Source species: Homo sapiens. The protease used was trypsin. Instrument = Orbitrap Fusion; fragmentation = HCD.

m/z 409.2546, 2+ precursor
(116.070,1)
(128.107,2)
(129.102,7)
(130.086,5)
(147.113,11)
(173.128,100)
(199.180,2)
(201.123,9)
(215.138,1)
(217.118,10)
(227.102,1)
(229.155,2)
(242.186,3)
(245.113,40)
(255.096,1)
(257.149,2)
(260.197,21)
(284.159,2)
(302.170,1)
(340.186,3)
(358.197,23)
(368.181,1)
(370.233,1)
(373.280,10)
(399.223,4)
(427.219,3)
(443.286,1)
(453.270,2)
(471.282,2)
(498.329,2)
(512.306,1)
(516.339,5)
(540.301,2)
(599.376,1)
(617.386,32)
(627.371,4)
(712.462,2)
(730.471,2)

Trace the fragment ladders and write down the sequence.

The precursor ion (m/z 409.2546, charge 2+) has a neutral mass of 816.495 Da.

y series | from C-terminus | start H2O + H+ (19.018):
y1 147.113: +128.095 = K
y2 260.197: +113.084 = L/I
y3 373.280: +113.083 = L/I
y4 516.339: +143.059 = E(+14.02)
y5 617.386: +101.047 = T
y6 730.471: +113.085 = L/I
What is left from the last y ion to MH+: 87.03 = S

From a start of one proton (1.007), the b ions read from the N-terminal end:
b2 201.123: +200.116 = a gap that fits L/I + S, or T + V (order open)
b3 302.170: +101.047 = T

Answer: the peptide is SLTE[+14.0157]ILK, with calculated mass 816.496 Da. The masses do not tell L from I, so that choice is not read from the ladders.

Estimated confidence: probable
Ion assignments: 129.10 = y1-H2O | 130.09 = y1-NH3 | 147.11 = y1 | 173.13 = a2 | 201.12 = b2 | 215.14 = int(LT) | 217.12 = int(TE[+14.0157]-CO) | 227.10 = int(TE[+14.0157]-H2O) | 229.16 = int(E[+14.0157]I-CO) | 242.19 = y2-H2O | 245.11 = int(TE[+14.0157]) | 257.15 = int(E[+14.0157]I) | 260.20 = y2 | 284.16 = b3-H2O | 302.17 = b3 | 340.19 = int(LTE[+14.0157]-H2O) | 358.20 = int(LTE[+14.0157]) | 370.23 = int(E[+14.0157]IL) | 373.28 = y3 | 427.22 = b4-H2O | 471.28 = int(LTE[+14.0157]I) | 498.33 = y4-H2O | 516.34 = y4 | 540.30 = b5-H2O | 599.38 = y5-H2O | 617.39 = y5 | 712.46 = y6-H2O | 730.47 = y6